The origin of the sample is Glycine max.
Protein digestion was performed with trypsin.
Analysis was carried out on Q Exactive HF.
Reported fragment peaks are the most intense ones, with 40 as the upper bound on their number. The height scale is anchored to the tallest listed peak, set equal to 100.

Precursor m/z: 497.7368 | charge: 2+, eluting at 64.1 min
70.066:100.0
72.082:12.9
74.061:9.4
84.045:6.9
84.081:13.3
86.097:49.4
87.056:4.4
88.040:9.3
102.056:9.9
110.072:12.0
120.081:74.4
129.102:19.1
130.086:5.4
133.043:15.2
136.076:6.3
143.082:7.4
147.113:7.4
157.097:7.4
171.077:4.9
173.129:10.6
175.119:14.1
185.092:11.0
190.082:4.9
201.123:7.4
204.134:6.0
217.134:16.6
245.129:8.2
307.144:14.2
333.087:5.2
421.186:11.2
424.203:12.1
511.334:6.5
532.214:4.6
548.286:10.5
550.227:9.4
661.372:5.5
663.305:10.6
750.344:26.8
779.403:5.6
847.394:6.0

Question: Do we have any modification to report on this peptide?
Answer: Yes. What should be reported: carbamidomethylation on C7.

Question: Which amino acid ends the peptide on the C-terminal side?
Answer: It is lysine (K).

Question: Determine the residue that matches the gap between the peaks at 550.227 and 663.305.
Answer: Gap 113.078: leucine or isoleucine (L/I), residue mass 113.084.

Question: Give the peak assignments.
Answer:
- y1, 147.113
- y2, 307.144
- y3, 421.186
- y4, 550.227
- y5, 663.305
- y6, 750.344
- y7, 847.394
- y7²⁺, 424.203
- b2, 245.129
- y1-H2O, 129.102
- y1-NH3, 130.086
- y4-H2O, 532.214
- a2, 217.134
- internal PS-CO, 157.097
- internal SI-CO, 173.129
- internal PS, 185.092
- internal SI, 201.123
- imm(P), 70.066
- imm(E-H2O), 84.045
- imm(K-NH3), 84.081
- imm(L/I), 86.097
- imm(N), 87.056
- imm(E), 102.056
- imm(F), 120.081
- imm(C(cam)), 133.043

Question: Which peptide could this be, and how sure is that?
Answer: FPSIENC[+57.0215]K (confidence 99%)

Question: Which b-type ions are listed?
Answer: b2.

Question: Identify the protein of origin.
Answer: RanBD1 domain-containing protein (LOC100781537, I1NH59), residues 139 to 146; number of other genes with the same peptide: 1.

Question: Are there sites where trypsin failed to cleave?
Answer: No, none.

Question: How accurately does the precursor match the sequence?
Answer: The theoretical value, m/z 497.7368, yields a relative error of +0.1 ppm.